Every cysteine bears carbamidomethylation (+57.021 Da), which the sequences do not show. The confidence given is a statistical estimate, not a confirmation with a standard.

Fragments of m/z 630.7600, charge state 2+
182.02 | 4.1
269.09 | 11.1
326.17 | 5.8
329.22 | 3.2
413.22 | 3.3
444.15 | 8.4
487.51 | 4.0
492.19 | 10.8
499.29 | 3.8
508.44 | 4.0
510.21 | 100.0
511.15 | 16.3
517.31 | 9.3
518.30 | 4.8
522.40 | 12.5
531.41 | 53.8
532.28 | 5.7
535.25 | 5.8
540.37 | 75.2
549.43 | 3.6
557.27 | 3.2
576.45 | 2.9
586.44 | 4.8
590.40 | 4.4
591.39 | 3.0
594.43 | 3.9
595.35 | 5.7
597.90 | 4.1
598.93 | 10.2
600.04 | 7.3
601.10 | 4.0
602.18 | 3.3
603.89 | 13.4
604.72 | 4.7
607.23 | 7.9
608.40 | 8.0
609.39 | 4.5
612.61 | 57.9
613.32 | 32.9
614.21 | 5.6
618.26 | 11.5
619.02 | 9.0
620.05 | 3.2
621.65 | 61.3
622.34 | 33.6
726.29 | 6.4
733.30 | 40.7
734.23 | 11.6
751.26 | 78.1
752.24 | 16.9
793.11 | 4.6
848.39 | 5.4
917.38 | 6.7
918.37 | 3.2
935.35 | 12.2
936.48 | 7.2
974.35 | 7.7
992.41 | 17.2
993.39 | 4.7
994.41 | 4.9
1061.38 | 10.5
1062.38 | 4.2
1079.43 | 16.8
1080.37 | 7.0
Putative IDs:
  EHGPNTDPSGSY	confident, 99%
Mods: none
Mass error: -0.0 ppm
Matched intensity: 61%
Bond coverage: 7 of 11
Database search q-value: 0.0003
Specificity: one end was not made by the enzyme
Peak annotations: y1 (182.02) | y2 (269.09) | y3 (326.17) | y4 (413.22) | y5-H2O (492.19) | y5 (510.21) | y5 iso1 (511.15) | b5-H2O (517.31) | b5 (535.25) | b11 2+ (540.37) | y6-H2O (607.23) | b6-H2O (618.26) | precursor-H2O 2+ (621.65) | y7 (726.29) | b7-H2O (733.30) | b7 (751.26) | b7 iso1 (752.24) | b8 (848.39) | b9-H2O (917.38) | b9 (935.35) | b9 iso1 (936.48) | b10-H2O (974.35) | b10 (992.41) | b10 iso1 (993.39) | y10 (994.41) | b11-H2O (1061.38) | b11 (1079.43) | b11 iso1 (1080.37)

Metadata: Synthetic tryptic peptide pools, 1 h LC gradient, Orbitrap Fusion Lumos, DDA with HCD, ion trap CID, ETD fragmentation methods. Recorded for this sample: run type: standard; material: synthetic tryptic peptide pool. Ion dissociation was performed by CID. Expect fragment mass errors of up to 0.5 m/z. No biological sample was used; the peptides were synthesised.